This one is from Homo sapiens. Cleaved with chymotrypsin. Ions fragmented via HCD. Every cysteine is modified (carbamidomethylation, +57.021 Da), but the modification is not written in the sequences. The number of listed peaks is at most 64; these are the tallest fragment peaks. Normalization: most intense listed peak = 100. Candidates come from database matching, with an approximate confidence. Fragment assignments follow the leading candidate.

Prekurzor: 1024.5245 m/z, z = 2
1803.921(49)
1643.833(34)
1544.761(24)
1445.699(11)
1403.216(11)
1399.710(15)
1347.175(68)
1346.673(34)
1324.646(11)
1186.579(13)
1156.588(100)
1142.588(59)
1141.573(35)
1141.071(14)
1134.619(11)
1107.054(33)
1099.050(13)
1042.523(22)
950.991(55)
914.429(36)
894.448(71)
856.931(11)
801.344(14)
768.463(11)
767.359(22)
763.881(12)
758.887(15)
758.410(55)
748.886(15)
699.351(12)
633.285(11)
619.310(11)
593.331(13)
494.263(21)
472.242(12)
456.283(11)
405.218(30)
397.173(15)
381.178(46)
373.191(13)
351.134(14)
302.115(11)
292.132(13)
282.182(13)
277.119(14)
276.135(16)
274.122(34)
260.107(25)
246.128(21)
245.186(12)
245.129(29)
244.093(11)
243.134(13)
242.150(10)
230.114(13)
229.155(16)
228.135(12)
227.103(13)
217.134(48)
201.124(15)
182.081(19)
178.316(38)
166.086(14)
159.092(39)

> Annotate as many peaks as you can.
y2 245.19, y3 405.22, y11 1134.62, y17 1803.92, y18++ 950.99, b2 245.13, b7 801.34, b8 914.43, b9 1042.52, b11 1186.58, b14 1445.70, b15 1544.76, b16 1643.83, b15-H2O++ 763.88, a2 217.13, internal-GTA 230.11, internal-VCL 373.19, internal-PPSD 397.17

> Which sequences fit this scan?
1. FPPSDEQLKSGTASVVCLL - very high

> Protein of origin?
Immunoglobulin kappa constant (IGKC, P01834), residues 11 to 29 (shared; other genes: 1).

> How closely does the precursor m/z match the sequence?
+2.4 ppm, based on a calculated m/z of 1024.5221.